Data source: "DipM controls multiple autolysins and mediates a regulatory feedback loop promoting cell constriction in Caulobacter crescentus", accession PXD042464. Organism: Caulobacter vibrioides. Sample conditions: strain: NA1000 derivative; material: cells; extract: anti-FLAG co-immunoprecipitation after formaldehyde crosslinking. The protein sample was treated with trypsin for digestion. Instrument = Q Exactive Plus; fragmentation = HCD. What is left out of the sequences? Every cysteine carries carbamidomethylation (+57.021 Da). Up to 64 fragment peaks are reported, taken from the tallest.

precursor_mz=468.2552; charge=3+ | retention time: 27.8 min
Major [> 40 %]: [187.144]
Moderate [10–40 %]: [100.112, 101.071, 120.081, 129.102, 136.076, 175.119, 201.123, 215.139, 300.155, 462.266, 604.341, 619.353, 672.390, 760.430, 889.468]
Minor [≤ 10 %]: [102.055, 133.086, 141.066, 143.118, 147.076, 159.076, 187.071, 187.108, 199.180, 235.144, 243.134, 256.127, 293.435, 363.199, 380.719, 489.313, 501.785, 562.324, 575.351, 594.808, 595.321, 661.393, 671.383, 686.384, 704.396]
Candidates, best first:
* TIADLEGVDSVKR	almost certain, 99%
Mass error: -1.8 ppm | Intensity explained: 58% | Organism: Caulobacter vibrioides | Measured neutral mass: 1401.744 Da
Interpreted peaks:
mz,ion
102.06,imm E
159.08,internal-AD-CO
175.12,y1
187.07,internal-AD
187.11,internal-SV
187.14,a2
215.14,b2
243.13,internal-LE
300.16,internal-IAD
380.72,y7++
489.31,y4
501.79,y9++
594.81,y11++
604.34,y5
686.38,y6-NH3
760.43,y7
889.47,y8